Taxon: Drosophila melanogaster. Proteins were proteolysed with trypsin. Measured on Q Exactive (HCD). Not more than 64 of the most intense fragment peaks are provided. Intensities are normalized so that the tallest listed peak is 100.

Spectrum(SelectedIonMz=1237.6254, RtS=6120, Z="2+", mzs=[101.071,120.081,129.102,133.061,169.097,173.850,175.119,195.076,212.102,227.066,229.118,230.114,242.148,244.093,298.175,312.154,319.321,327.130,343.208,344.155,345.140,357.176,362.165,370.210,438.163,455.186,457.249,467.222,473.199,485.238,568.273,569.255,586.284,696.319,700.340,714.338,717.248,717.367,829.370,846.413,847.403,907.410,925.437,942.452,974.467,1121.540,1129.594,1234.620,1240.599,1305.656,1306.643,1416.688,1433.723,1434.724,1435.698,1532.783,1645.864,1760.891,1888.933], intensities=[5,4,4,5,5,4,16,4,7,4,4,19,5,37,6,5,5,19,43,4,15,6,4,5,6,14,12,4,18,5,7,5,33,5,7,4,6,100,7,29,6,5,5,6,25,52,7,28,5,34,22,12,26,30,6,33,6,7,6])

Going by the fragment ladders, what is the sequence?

The precursor sits at m/z 1237.6254 with charge 2+, so the neutral mass is 2473.236 Da.

y ladder, starting at 19.018 for water plus a proton, read from the C-terminus:
y1 175.119: +156.101 = R
y3 343.208: +168.089 = possibly A + P
y4 457.249: +114.041 = N
y6 717.367: +260.118 = possibly L/I + M(+15.99), or P + Y
y7 846.413: +129.046 = E
y8 974.467: +128.054 = Q
y9 1121.540: +147.073 = F
y10 1234.620: +113.080 = L/I
y11 1305.656: +71.036 = A
y12 1433.723: +128.067 = Q
y13 1532.783: +99.060 = V
y14 1645.864: +113.081 = L/I
y15 1760.891: +115.027 = D
Beyond the last y ion, up to the whole peptide (MH+): 713.35 = a gap that this step does not resolve

The b series is read from the N-terminus and starts from a proton (1.007):
b2 244.093: +243.086 = possibly D + Q, or E + N, or G + W
b3 345.140: +101.047 = T
b4 473.199: +128.059 = Q
b5 586.284: +113.085 = L/I
b6 714.338: +128.054 = Q
b7 829.370: +115.032 = D
b8 942.452: +113.082 = L/I

Combined: <gap 243.086>TQLQDLVQALFQE<gap 260.118>N<gap 168.089>R. These steps give only the mass of each gap. L is written for L/I.

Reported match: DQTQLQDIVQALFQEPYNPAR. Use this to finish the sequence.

243.086 Da is DQ, whose residues add up to 243.086.
260.118 Da is PY, whose residues add up to 260.116.
168.089 Da is PA, whose residues add up to 168.090.
The peptide's calculated mass is 2473.224 Da.

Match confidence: 0.99
Fragment matches: y(1) (175.12) | y(3) (343.21) | y(4) (457.25) | y(6) (717.37) | y(7) (846.41) | y(8) (974.47) | y(9) (1121.54) | y(10) (1234.62) | y(11) (1305.66) | y(12) (1433.72) | y(13) (1532.78) | y(14) (1645.86) | y(15) (1760.89) | b(2) (244.09) | b(3) (345.14) | b(4) (473.20) | b(5) (586.28) | b(6) (714.34) | b(7) (829.37) | b(8) (942.45) | y(6)-NH3 (700.34) | y(12)-NH3 (1416.69) | b(2)-NH3 (227.07) | b(3)-H2O (327.13) | b(4)-H2O (455.19) | b(5)-H2O (568.27) | b(5)-NH3 (569.26) | int PA (169.10) | int NP (212.10) | int DI (229.12) | int QT (230.11) | int QL (242.15) | int LQD (357.18) | int QLQ (370.21) | int QLQD (485.24) | Q immonium (101.07) | F immonium (120.08) | y(12) iso1 (1434.72)